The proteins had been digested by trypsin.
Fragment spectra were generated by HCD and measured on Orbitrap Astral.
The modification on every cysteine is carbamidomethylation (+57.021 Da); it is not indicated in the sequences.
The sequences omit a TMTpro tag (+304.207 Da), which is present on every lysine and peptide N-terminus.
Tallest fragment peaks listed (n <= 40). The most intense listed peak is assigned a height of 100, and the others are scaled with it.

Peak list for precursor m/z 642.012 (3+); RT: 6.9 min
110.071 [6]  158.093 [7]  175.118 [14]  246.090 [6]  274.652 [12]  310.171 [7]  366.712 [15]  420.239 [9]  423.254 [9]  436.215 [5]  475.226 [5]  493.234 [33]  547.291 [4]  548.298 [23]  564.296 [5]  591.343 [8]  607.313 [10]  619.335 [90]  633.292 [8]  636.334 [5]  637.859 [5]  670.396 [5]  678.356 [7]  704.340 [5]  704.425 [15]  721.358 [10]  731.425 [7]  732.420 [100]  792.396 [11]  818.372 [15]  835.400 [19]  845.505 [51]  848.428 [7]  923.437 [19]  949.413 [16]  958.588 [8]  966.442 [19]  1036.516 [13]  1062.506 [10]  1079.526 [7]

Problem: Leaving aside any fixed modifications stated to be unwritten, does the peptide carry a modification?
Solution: Reportable modification: yes; citrullination on R10.

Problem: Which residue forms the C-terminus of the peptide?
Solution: R (arginine).

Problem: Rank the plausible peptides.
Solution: DQALILMNAR(cit)GSSSR (90%)

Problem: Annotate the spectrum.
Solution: y1-NH3 at 158.093 | y1 at 175.118 | int MN at 246.090 | b1 at 420.239 | y4 at 436.215 | y5-H2O at 475.226 | y5 at 493.234 | b2 at 548.298 | a3 at 591.343 | b3 at 619.335 | y6-NH3 at 633.292 | p-NH3 3+ at 636.334 | a4 at 704.425 | y7 at 721.358 | b4 at 732.420 | y8-NH3 at 818.372 | y8 at 835.400 | b5 at 845.505 | y9-NH3 at 949.413 | b6 at 958.588 | y9 at 966.442 | y10-NH3 at 1062.506 | y10 at 1079.526

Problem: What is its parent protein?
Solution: Utrophin (UTRN, P46939), residues 1709 to 1723.

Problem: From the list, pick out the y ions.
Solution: y1, y4, y5, y7, y8, y9 and y10.

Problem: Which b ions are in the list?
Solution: b1, b2, b3, b4, b5 and b6.

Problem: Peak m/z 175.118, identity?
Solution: The signal at m/z 175.118 corresponds to y1, namely the last residue (R), charge 1+.